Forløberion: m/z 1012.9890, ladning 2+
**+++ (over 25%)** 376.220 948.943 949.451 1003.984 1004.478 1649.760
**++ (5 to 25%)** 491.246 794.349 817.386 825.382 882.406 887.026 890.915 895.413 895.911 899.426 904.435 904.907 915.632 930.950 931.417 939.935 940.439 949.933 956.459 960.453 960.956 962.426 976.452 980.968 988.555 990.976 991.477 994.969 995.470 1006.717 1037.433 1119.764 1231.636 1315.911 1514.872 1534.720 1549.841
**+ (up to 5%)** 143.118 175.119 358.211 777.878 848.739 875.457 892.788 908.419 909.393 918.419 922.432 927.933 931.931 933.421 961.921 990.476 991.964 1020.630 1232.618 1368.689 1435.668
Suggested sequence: unidentified

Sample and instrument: The sample derives from Homo sapiens. Sample conditions: strain: HEK293T; material: cells; genotype: overexpression of Flag-tagged human RIPK1; treatment: anti-Flag pull-down of Flag-RIPK1; extract: anti-Flag immunoprecipitate, in-gel tryptic digest. Protein cleavage by trypsin. Run on Orbitrap Fusion, fragmented with HCD.